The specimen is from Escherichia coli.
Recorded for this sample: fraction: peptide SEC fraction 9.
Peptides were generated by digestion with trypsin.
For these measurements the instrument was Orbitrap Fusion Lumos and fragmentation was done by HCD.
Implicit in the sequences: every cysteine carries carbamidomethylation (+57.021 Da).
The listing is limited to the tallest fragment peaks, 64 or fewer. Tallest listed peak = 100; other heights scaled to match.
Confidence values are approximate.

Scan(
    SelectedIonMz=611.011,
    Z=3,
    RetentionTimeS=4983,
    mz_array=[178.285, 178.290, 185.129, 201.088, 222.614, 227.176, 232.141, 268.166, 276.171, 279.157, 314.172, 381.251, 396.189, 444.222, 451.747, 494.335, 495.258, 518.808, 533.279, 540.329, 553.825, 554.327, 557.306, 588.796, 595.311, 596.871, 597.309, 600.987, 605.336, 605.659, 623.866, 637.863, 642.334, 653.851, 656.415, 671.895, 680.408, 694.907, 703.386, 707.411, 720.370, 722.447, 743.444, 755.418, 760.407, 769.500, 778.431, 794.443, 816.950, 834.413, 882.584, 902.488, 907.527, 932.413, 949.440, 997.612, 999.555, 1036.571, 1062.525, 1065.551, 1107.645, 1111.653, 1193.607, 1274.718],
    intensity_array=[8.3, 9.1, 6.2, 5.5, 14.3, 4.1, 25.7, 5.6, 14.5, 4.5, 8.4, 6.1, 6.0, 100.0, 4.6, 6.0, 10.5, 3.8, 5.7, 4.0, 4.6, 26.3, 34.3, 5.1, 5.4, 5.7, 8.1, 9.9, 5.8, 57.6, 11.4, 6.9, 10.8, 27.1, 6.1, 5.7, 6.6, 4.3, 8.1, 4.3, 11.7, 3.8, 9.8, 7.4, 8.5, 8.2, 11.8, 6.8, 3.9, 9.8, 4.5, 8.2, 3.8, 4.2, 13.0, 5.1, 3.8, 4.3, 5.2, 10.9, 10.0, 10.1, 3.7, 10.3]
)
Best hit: FKPGLILLDNYLPDGR (confidence 99%)
Modifications: none
Molecular formula: C86H135N21O23
Calculated mass: 1830.0040 Da
Share of listed intensity explained: 48%
Bond coverage: 9 of 15
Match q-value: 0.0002
Protein: Transcriptional regulatory protein DpiA (dpiA, P0AEF6)
Neutral mass: 1830.011 Da
Residues the ladder does not order: F1-K2, P3-I6, P13-D14, G15-R16
Peak assignments: 222.614 -> y4^2+, 227.176 -> int LI, 232.141 -> y2, 268.166 -> int PGL, 276.171 -> b2, 279.157 -> y5^2+, 381.251 -> int PGLI, 444.222 -> y4, 494.335 -> int PGLIL, 557.306 -> y5, 605.336 -> precursor-17^3+, 637.863 -> b11^2+, 656.415 -> b6, 720.370 -> y6, 769.500 -> b7, 778.431 -> y14^2+, 834.413 -> y7, 882.584 -> b8, 932.413 -> y8-17, 949.440 -> y8, 997.612 -> b9, 1062.525 -> y9, 1111.653 -> b10, 1274.718 -> b11